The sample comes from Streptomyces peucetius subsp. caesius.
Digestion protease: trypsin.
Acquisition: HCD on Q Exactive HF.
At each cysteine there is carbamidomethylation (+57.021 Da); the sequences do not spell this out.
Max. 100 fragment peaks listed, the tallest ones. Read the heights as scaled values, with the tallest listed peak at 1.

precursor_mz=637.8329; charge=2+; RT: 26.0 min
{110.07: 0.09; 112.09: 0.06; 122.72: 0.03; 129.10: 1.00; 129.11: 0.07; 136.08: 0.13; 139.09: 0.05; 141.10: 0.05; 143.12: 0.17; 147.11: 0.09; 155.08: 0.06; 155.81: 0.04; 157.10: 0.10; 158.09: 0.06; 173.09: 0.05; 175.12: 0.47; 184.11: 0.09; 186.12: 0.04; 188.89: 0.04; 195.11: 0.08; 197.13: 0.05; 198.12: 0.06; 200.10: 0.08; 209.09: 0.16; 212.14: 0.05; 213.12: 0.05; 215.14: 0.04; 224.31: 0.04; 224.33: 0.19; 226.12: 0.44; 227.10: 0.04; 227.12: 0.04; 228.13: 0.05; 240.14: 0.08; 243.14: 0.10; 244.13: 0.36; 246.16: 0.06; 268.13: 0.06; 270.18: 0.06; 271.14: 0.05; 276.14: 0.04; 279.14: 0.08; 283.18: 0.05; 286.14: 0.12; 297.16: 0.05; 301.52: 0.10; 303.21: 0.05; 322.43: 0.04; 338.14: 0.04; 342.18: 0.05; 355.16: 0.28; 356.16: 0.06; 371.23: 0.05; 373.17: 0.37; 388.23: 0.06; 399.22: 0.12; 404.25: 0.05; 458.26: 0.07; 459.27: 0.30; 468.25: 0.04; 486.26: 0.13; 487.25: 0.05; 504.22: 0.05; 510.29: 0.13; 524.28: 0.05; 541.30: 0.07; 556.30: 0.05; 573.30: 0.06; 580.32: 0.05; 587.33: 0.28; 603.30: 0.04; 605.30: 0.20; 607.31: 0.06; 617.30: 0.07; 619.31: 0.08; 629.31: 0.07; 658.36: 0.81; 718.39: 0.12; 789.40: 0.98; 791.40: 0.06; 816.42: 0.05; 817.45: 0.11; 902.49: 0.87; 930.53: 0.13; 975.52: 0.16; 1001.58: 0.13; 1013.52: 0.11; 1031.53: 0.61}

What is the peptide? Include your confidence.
{"DKELMAQAAAAR": "very high"}

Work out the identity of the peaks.
ion	m/z
y1	175.12
y2	246.16
y4	388.23
y5	459.27
y6	587.33
y7	658.36
y8	789.40
y9	902.49
y10	1031.53
y11++	580.32
b2	244.13
b3	373.17
b4	486.26
b5	617.30
y1-NH3	158.09
y10-H2O	1013.52
b2-H2O	226.12
b2-NH3	227.10
b3-H2O	355.16
a4	458.26
p-NH3++	629.31
int. AQ	200.10
int. EL-CO	215.14
int. EL	243.14
int. AQA	271.14
int. AQAA	342.18
int. KEL	371.23
immonium R-NH3	112.09
immonium R	129.11

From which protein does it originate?
6-phosphogluconolactonase (pgl, A0ABY6I3N1), residues 12 to 23.